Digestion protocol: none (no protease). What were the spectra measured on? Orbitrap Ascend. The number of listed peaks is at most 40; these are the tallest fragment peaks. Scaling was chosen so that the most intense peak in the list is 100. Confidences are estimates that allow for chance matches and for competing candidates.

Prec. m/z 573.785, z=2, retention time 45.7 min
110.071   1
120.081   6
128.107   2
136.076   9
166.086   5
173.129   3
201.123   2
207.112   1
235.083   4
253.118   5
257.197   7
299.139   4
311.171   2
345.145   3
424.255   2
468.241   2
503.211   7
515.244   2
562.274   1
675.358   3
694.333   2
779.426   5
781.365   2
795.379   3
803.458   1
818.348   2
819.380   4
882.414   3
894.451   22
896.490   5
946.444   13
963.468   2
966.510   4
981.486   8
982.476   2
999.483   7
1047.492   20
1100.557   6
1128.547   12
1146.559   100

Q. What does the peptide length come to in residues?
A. It contains 9 residues.

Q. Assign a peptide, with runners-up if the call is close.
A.
  VTKRMYDSF [99%]

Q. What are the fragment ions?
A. [(1146.559, "precursor"), (894.451, "b7"), (1047.492, "y8"), (946.444, "y7"), (136.076, "imm Y"), (981.486, "b8"), (120.081, "imm F"), (779.426, "b6"), (166.086, "y1"), (253.118, "y2"), (173.129, "a2"), (963.468, "b8-H2O"), (818.348, "y6"), (201.123, "b2"), (515.244, "y8-H2O++")]
Probable co-eluting peptide: NHPNVIKYY (2+), giving y2 345.145, b5 562.274, b6 675.358, y7 896.490, b8 966.510